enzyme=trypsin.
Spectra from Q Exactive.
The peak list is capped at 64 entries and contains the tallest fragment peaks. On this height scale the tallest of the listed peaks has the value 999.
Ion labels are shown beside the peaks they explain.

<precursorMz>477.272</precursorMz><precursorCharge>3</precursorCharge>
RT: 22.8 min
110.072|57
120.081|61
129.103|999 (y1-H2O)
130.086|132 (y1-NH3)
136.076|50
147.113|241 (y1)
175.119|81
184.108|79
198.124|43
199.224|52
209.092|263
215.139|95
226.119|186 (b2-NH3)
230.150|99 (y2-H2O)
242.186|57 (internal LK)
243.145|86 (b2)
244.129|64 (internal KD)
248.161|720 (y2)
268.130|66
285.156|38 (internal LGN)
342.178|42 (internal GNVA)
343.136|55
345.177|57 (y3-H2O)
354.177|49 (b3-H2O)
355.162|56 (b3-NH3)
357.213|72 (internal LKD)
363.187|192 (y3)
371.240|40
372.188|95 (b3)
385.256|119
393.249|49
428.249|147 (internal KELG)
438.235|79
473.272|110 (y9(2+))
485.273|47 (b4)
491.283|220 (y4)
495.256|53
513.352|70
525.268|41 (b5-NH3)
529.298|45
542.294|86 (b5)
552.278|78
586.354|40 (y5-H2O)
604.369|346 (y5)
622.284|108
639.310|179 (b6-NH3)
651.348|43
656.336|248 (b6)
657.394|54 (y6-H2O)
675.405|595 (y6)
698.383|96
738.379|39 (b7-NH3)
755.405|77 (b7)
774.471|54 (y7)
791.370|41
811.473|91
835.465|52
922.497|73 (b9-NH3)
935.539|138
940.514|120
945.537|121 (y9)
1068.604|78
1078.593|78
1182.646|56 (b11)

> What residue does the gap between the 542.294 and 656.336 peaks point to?
A difference of 114.042 is observed; it matches asparagine (N), residue mass 114.043.

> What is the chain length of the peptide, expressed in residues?
13 residues long.

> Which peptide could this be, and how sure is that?
1. NKELGNVALKDTK - 0.99

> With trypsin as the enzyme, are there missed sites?
The enzyme failed to cut after K2 and K10, giving a count of 2.

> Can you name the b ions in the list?
b2, b3, b4, b5, b6, b7 and b11.

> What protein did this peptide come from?
Thiol peroxidase (FUT82_11250, A0AAE6IV94, Treponema phagedenis), residues 30 to 42 (other genes whose proteins hold it: 1).

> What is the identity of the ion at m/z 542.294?
m/z: 542.294 | Ion: b5 | Description: the first 5 residues (NKELG), charge 1+